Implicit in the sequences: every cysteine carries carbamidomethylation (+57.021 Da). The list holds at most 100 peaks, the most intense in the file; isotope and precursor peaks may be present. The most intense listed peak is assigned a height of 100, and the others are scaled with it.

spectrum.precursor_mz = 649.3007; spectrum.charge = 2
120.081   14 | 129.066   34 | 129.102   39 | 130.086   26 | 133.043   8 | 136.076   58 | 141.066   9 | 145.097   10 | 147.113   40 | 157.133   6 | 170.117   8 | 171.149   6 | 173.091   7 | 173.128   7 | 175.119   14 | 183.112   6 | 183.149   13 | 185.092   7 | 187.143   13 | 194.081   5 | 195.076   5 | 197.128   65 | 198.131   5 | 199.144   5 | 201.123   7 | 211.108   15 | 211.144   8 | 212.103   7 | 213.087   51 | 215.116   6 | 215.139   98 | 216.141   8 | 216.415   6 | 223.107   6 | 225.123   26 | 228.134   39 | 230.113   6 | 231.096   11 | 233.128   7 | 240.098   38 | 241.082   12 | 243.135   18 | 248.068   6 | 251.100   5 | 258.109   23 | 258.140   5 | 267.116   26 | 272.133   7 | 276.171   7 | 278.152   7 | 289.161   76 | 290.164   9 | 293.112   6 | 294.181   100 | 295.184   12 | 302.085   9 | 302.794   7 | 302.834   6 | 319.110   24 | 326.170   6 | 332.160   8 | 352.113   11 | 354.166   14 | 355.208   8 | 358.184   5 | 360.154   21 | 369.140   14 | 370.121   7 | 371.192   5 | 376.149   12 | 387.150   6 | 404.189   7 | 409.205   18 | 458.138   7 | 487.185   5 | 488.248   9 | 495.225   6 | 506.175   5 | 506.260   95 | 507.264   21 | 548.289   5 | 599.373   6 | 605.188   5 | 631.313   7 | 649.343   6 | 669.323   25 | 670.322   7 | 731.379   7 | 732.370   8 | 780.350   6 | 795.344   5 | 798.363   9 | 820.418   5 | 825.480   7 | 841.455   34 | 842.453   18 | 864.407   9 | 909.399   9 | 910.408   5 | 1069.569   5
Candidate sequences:
- ELEQEYPDFK | firm
Formula: C59H84N12O21
Mass error: -0.4 ppm
Bond coverage: 7 of 9
Source protein: Uracil-DNA glycosylase (ung, B4F058)
Protein's organism: Proteus mirabilis
Measured neutral mass: 1296.587 Da
Fragment ions: immonium F 120.081; y1-H2O 129.102; y1-NH3 130.086; immonium Y 136.076; y1 147.113; a2 215.139; a2 isotope 216.141; b2-H2O 225.123; b2 243.135; y2-H2O 276.171; y2 294.181; y2 isotope 295.184; b3-H2O 354.166; internal PDF 360.154; internal EQE-H2O 369.140; internal LEQ 371.192; internal YPD 376.149; internal EQE 387.150; y3 409.205; y4-H2O 488.248; y4 506.260; y4 isotope 507.264; y5 669.323; y5 isotope 670.322; y6-H2O 780.350; y6 798.363; y7-NH3 909.399; y7-NH3 isotope 910.408

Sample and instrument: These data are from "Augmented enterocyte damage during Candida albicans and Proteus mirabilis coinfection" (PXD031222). The study's record names Candida albicans and Proteus mirabilis HI4320. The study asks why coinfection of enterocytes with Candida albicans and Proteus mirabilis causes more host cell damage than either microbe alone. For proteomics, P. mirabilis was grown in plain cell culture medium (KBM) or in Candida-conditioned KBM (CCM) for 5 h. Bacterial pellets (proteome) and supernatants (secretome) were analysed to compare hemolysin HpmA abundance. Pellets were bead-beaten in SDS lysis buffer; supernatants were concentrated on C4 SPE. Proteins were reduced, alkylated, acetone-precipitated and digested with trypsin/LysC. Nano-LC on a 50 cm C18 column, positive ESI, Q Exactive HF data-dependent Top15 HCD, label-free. Recorded for this sample: strain: HI4320; medium: KBM cell culture medium; treatment: none (unconditioned medium); time: 5 h. Digest: trypsin. Note that the instrument was Q Exactive HF.